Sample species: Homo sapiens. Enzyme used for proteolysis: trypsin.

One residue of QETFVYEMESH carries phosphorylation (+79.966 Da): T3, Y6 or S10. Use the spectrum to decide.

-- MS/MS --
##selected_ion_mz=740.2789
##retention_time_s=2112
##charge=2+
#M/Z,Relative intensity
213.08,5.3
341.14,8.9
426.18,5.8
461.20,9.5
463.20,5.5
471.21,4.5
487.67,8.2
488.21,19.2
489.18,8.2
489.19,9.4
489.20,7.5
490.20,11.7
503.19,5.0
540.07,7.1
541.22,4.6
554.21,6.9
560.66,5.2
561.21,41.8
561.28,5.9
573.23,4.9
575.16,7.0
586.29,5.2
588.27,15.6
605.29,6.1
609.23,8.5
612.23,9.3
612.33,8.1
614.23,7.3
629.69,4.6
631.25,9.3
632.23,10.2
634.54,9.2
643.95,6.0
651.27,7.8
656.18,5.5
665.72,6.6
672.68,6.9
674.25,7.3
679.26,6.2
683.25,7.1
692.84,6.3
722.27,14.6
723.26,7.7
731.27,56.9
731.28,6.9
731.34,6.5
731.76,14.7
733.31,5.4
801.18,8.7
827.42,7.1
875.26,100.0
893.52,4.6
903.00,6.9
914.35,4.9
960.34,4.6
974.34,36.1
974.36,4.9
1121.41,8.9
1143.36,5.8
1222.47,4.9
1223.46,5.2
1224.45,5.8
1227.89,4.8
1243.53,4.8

QETFVY[+79.9663]EMESH, modified at Y6. y8++ at 561.21, y6 at 875.26 and y7 at 974.34 can be matched with the modification on Y6, but not with it on T3. On the basis of y4 at 503.19 and y5 at 632.23, the site that fits is Y6, not S10.

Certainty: 0.99
Labelled peaks: b3-H2O at 341.14; y7++ at 487.67; b4-H2O at 488.21; b4-NH3 at 489.20; y4 at 503.19; y8++ at 561.21; b5-NH3 at 588.27; b5 at 605.29; y5-H2O at 614.23; y5 at 632.23; prec-H2O++ at 731.27; prec-NH3++ at 731.76; y6 at 875.26; b7-NH3 at 960.34; y7 at 974.34; y8 at 1121.41; y9 at 1222.47